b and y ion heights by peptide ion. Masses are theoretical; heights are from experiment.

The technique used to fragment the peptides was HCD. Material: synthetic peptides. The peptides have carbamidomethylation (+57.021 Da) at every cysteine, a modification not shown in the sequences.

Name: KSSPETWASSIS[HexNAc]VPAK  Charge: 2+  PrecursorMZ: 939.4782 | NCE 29
147.113 = 100 y1
216.134 = 30 b2
218.150 = 40 y2
303.166 = 100 b3
315.203 = 999 y3
414.271 = 60 y4
529.262 = 50 b5
630.309 = 50 b6
704.383 = 20 y5
816.389 = 70 b7
887.426 = 80 b8
904.499 = 10 y7
974.458 = 40 b9
991.531 = 30 y8
1061.490 = 40 b10
1062.568 = 60 y9
1174.574 = 110 b11
1248.647 = 30 y10

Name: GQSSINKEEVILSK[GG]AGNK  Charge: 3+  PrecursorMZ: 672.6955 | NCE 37
147.113 = 110 y1
186.087 = 420 b2
261.156 = 140 y2
273.119 = 70 b3
318.177 = 270 y3
359.696 = 30 y6²⁺
360.151 = 20 b4
389.214 = 599 y4
416.238 = 60 y7²⁺
422.712 = 20 b8²⁺
473.235 = 60 b5
487.233 = 40 b9²⁺
536.767 = 20 b10²⁺
587.278 = 20 b6
631.352 = 300 y5
715.373 = 70 b7
718.384 = 999 y6
772.426 = 20 y13²⁺
814.436 = 90 b14²⁺
831.468 = 809 y7
844.416 = 150 b8
916.000 = 40 y16²⁺
944.552 = 300 y8
973.458 = 480 b9
1043.621 = 80 y9
1072.527 = 340 b10
1172.663 = 70 y10
1185.611 = 90 b11
1301.706 = 80 y11

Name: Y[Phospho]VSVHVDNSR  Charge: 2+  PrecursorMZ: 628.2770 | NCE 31
175.119 = 60 y1
262.151 = 50 y2
343.105 = 290 b2
364.178 = 709 y6²⁺
376.194 = 260 y3
413.712 = 150 y7²⁺
430.137 = 230 b3
457.228 = 739 y8²⁺
491.221 = 380 y4
506.762 = 110 y9²⁺
529.206 = 10 b4
590.289 = 579 y5
666.265 = 200 b5
727.348 = 999 y6
765.333 = 60 b6
826.417 = 170 y7
880.360 = 90 b7
913.449 = 460 y8
994.403 = 20 b8

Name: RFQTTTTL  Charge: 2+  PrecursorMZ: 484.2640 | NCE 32
132.102 = 816 y1
233.150 = 999 y2
267.145 = 41 b4²⁺
304.177 = 122 b2
334.197 = 51 y3
432.235 = 469 b3
435.245 = 20 y4
533.283 = 469 b4
634.331 = 744 b5
735.378 = 938 b6
836.426 = 642 b7

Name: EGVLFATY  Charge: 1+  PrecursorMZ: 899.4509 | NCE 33
182.081 = 100 y1
187.071 = 300 b2
283.129 = 410 y2
286.140 = 999 b3
354.166 = 40 y3
399.224 = 290 b4
546.292 = 120 b5
614.318 = 20 y5
617.329 = 90 b6
718.377 = 20 b7